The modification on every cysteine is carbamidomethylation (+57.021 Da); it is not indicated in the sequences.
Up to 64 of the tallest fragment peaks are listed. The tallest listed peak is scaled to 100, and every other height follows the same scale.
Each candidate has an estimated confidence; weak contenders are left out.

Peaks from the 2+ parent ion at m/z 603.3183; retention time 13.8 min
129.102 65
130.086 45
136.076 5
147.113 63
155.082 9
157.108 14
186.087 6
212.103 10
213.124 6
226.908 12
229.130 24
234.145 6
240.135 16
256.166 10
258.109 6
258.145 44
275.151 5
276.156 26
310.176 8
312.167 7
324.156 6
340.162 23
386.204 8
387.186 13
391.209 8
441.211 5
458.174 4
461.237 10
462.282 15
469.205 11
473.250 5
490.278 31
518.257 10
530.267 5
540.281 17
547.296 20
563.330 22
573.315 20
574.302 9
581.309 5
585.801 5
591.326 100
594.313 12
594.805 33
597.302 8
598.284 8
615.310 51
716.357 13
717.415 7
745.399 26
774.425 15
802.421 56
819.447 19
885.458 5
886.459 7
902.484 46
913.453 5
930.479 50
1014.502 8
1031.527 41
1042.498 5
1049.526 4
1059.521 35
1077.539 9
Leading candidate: RYAVTPGGQEK
Confidence in the match: 99%
Calculated monoisotopic mass: 1204.6200 Da | Precursor mass error: +1.7 ppm | Matched intensity: 82% | Cleavage: one end was not made by the enzyme | Residues the ladder does not order: none
Peak annotations:
129.102 65 y1-H2O
130.086 45 y1-NH3
136.076 5 Y immonium
147.113 63 y1
155.082 9 internal PG
157.108 14 none
186.087 6 internal GQ
212.103 10 internal PGG
213.124 6 none
226.908 12 none
229.130 24 none
234.145 6 none
240.135 16 none
256.166 10 none
258.109 6 internal QE
258.145 44 y2-H2O
275.151 5 none
276.156 26 y2
310.176 8 none
312.167 7 none
324.156 6 none
340.162 23 internal PGGQ
386.204 8 y3-H2O
387.186 13 y3-NH3
391.209 8 b3
441.211 5 none
458.174 4 none
461.237 10 y4
462.282 15 a4
469.205 11 internal PGGQE
473.250 5 b4-NH3
490.278 31 b4
518.257 10 y5
530.267 5 b10^2+
540.281 17 none
547.296 20 none
563.330 22 a5
573.315 20 b5-H2O
574.302 9 b5-NH3
581.309 5 none
585.801 5 none
591.326 100 b5
594.313 12 p-H2O^2+
594.805 33 p-NH3^2+
597.302 8 y6-H2O
598.284 8 y6-NH3
615.310 51 y6
716.357 13 y7
717.415 7 none
745.399 26 b7
774.425 15 a8
802.421 56 b8
819.447 19 none
885.458 5 none
886.459 7 y9
902.484 46 a9
913.453 5 b9-NH3
930.479 50 b9
1014.502 8 none
1031.527 41 a10
1042.498 5 b10-NH3
1049.526 4 y10
1059.521 35 b10
1077.539 9 none

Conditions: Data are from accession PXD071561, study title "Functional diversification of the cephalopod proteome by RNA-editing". Organism(s): Doryteuthis pealeii. Multi-protease digestion; acetyl-lysine, ADP-ribosylation remnant (snake venom phosphodiesterase) and ubiquitin remnant enrichments with matching abundance runs; LC-MS/MS on an Orbitrap Exploris 480. Cleavage enzyme: trypsin. Fragment spectra were generated by HCD and measured on Orbitrap Exploris 480.